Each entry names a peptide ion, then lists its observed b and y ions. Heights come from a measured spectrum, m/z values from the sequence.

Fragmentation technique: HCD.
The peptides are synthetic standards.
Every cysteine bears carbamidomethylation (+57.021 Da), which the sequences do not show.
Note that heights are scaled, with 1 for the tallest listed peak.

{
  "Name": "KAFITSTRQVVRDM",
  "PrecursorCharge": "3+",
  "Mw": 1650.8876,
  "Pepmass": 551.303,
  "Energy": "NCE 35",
  "peak_list": [[150.058, 0.04, "y1"], [200.139, 0.13, "b2"], [265.085, 0.03, "y2"], [347.208, 0.06, "b3"], [421.186, 0.04, "y3"], [452.245, 0.01, "y7++"], [453.264, 0.01, "b8++"], [460.292, 0.02, "b4"], [502.769, 0.02, "y8++"], [520.255, 0.04, "y4"], [546.285, 0.13, "y9++"], [566.827, 0.01, "b10++"], [596.809, 0.32, "y10++"], [616.362, 0.02, "b11++"], [619.323, 0.03, "y5"], [653.351, 0.33, "y11++"], [726.885, 0.84, "y12++"], [747.382, 0.04, "y6"], [749.419, 0.01, "b7"], [762.404, 1.00, "y13++"]]
}

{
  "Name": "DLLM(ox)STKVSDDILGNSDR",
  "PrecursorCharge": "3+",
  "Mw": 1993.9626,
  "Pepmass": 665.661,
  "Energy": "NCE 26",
  "peak_list": [[175.119, 0.06, "y1"], [229.118, 0.40, "b2"], [331.167, 0.16, "y6++"], [342.202, 0.10, "b3"], [377.178, 0.02, "y3"], [489.238, 0.05, "b4"], [491.221, 0.11, "y4"], [496.260, 0.02, "b9++"], [548.242, 1.00, "y5"], [553.774, 0.06, "b10++"], [611.287, 0.24, "b11++"], [659.833, 0.02, "y12++"], [661.326, 0.65, "y6"], [667.829, 0.05, "b12++"], [710.357, 0.02, "y13++"], [753.873, 0.10, "y14++"], [774.410, 0.07, "y7"], [805.412, 0.04, "b7"], [827.391, 0.21, "y15++"], [883.933, 0.10, "y16++"], [889.437, 0.05, "y8"], [904.481, 0.08, "b8"], [991.513, 0.02, "b9"], [1004.464, 0.02, "y9"], [1091.496, 0.05, "y10"], [1106.540, 0.05, "b10"], [1221.567, 0.30, "b11"], [1334.651, 0.10, "b12"]]
}

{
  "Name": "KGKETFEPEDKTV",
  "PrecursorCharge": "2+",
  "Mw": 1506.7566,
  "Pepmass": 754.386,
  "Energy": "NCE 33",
  "peak_list": [[118.086, 0.15, "y1"], [186.124, 0.95, "b2"], [219.134, 0.86, "y2"], [314.219, 0.80, "b3"], [347.229, 0.51, "y3"], [443.261, 0.32, "b4"], [459.240, 0.21, "b8++"], [462.256, 0.29, "y4"], [544.309, 0.46, "b5"], [581.275, 0.34, "b10++"], [645.322, 0.24, "b11++"], [688.351, 1.00, "y6"], [691.377, 0.67, "b6"], [695.846, 0.64, "b12++"]]
}

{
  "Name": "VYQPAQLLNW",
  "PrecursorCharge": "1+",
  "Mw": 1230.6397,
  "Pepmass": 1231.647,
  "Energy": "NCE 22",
  "peak_list": [[263.139, 0.01, "b2"], [319.140, 0.01, "y2"], [391.198, 0.05, "b3"], [432.224, 0.01, "y3"], [488.250, 0.01, "b4"], [545.308, 0.01, "y4"], [559.287, 0.04, "b5"], [673.367, 0.11, "y5"], [687.346, 0.24, "b6"], [744.404, 0.01, "y6"], [800.430, 0.55, "b7"], [841.457, 1.00, "y7"], [913.514, 0.69, "b8"], [969.515, 0.21, "y8"], [1027.557, 0.39, "b9"], [1132.579, 0.01, "y9"]]
}

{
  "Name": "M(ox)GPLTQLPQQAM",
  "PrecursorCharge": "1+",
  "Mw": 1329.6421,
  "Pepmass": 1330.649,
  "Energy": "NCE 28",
  "peak_list": [[349.154, 0.13, "y3"], [516.249, 0.06, "b5"], [574.265, 1.00, "y5"], [644.307, 0.13, "b6"], [687.349, 0.19, "y6"], [757.391, 0.51, "b7"], [1110.561, 0.07, "b10"]]
}

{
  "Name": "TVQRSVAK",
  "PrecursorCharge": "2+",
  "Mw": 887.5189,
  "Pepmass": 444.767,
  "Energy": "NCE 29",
  "peak_list": [[147.113, 0.87, "y1"], [201.123, 0.36, "b2"], [218.150, 0.46, "y2"], [336.195, 0.05, "b6++"], [344.709, 0.16, "y6++"], [394.243, 0.26, "y7++"], [485.283, 0.06, "b4"], [572.315, 0.15, "b5"], [671.383, 0.80, "b6"], [688.410, 1.00, "y6"], [742.421, 0.99, "b7"], [787.478, 0.05, "y7"]]
}